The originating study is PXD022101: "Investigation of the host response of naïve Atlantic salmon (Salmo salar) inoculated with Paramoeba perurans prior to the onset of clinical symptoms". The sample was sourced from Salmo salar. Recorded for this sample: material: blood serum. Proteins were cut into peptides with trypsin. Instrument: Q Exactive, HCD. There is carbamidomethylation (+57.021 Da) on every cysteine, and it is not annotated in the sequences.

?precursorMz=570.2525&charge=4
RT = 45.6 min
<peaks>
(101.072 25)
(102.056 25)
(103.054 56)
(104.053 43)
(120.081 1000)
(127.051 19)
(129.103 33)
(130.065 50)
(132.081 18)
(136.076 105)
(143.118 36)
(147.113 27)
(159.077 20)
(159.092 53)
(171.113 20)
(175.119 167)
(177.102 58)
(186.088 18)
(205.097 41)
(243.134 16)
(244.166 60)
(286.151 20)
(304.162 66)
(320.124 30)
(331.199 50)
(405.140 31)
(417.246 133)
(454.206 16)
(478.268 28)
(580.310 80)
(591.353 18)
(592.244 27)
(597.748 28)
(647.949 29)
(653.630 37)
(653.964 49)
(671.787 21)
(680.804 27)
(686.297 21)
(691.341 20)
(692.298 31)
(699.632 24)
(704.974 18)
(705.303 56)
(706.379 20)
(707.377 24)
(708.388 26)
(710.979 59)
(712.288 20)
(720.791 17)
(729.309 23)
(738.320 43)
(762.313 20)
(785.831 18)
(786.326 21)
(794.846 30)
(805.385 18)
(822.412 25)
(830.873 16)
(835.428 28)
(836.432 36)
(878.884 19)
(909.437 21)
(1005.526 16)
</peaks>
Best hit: FGDANNAIDLNWSNQYLER with a potassium ion in place of a proton (+37.956 Da); the site is not settled (strong, 90%)
Organism: Salmo salar
Neutral mass: 2276.981 Da
Annotation:
175.119  y1
304.162  y2
417.246  y3
580.310  y4
822.412  y6
909.437  y7
738.320  y11^2
205.097  b2
320.124  b3
286.151  y2-H2O
691.341  y5-NH3
805.385  y6-NH3
729.309  y11-H2O^2
878.884  y14-NH3^2
177.102  a2
186.088  int. AN
243.134  int. LE
101.072  imm(Q)
102.056  imm(E)
120.081  imm(F)
136.076  imm(Y)
159.092  imm(W)